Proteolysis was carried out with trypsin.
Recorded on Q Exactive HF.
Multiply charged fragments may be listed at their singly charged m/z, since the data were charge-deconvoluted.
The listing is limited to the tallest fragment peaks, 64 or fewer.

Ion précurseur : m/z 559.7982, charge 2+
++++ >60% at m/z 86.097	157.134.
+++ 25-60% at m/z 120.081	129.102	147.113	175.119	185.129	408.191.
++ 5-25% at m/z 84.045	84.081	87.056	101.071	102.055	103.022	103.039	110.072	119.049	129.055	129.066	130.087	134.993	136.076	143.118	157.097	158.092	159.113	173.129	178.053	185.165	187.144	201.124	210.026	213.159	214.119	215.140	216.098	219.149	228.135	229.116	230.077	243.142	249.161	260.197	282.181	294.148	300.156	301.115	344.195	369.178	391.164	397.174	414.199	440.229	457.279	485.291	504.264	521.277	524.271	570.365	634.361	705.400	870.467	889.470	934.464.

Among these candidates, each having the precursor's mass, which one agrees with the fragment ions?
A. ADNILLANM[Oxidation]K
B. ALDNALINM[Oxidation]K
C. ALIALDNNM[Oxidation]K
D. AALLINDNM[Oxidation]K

B; ALDNALINM[Oxidation]K. The matched b and y ions number 7 for A, 10 for B, 6 for C and 4 for D.

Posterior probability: 99%
What each peak is:
imm. K-17	84.08
imm. L/I	86.10
imm. N	87.06
y1-18	129.10
y1-17	130.09
y1	147.11
a2	157.13
b2	185.13
internal-IN	228.14
internal-DN	230.08
y2	294.15
b3	300.16
internal-DNA	301.12
y3-64	344.20
y3-17	391.16
b4-17	397.17
y3	408.19
b4	414.20
y4-64	457.28
y4	521.28
y5-64	570.37
y5	634.36
y6	705.40
y8-64	870.47
y8	934.46